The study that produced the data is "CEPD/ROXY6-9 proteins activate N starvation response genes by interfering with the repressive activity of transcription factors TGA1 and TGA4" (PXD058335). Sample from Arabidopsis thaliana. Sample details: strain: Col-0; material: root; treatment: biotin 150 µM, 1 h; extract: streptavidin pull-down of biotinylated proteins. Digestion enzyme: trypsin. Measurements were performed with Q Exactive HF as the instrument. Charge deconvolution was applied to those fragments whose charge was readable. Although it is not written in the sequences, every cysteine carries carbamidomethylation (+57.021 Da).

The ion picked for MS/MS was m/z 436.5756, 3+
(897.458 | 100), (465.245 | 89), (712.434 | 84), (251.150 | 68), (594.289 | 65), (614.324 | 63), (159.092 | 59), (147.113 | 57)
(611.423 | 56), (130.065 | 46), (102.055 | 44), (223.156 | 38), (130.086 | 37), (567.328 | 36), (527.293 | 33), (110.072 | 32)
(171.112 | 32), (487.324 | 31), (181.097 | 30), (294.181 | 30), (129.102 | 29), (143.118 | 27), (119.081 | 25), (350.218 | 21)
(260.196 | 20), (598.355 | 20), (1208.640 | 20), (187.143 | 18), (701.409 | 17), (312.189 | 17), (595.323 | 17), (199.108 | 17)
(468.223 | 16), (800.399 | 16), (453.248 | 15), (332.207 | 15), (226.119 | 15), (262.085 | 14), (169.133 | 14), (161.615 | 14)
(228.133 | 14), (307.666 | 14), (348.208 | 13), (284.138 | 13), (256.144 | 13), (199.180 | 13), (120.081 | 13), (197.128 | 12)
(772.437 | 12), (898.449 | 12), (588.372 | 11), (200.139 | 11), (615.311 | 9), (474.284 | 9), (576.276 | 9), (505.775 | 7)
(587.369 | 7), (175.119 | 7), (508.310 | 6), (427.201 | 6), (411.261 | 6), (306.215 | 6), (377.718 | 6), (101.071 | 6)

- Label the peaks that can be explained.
  y1 +K (147.113) | y5 (527.293) | y6 +S (614.324) | y6²⁺ (307.666) | y7 +W (800.399) | y8 +P (897.458) | y9²⁺ +L (505.775) | y11 +PT (1208.640) | b2 +VP (197.128) | b4 +TL (411.261) | b5 +P (508.310) | y1-H2O (129.102) | y1-NH3 (130.086) | y4-NH3 (453.248) | a2 (169.133) | int PTL-H2O (294.181) | int PTL (312.189) | int PTLPW (595.323) | imm H (110.072) | imm W (159.092)

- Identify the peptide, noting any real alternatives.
  VPTLPWSGSHVK - 0.99

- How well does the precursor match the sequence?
  The mass error is +1.2 ppm, as the calculated m/z is 436.5751.

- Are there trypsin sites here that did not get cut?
  No missed sites.

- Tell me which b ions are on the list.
  b2, b4 and b5.

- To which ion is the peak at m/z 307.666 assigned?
  The peak at m/z 307.666 is the ion y6²⁺, which here means the last 6 residues (SGSHVK), charge 2+.